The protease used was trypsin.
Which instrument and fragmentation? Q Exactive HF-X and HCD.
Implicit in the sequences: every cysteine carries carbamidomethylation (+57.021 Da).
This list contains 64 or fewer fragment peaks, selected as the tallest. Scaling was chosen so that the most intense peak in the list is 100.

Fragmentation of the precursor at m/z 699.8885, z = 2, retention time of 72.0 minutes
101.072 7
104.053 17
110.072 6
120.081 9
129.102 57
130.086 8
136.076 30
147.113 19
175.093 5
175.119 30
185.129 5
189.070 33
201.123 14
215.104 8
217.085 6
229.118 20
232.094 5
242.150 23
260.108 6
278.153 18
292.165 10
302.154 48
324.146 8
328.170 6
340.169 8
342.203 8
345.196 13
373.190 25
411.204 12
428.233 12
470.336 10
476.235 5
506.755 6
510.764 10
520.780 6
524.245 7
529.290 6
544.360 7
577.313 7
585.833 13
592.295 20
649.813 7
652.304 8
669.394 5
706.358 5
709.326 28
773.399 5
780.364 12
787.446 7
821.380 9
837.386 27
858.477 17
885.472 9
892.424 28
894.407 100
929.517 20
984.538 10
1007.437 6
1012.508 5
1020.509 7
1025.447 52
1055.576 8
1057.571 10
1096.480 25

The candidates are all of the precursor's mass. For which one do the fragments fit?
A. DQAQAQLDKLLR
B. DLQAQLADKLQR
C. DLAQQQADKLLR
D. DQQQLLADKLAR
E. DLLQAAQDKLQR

E
Matched b and y ions by option: 1 for A, 4 for B, 3 for C, 3 for D and 10 for E.

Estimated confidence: high
Peak assignments:
ion	m/z
y1	175.119
b2	229.118
y8	929.517
y7	858.477
a2	201.123
y10^2	585.833
y9	1057.571
b3	342.203
y6	787.446
y10-17^2	577.313
imm. Q	101.072
y4	544.360
y9^2	529.290
y9-17^2	520.780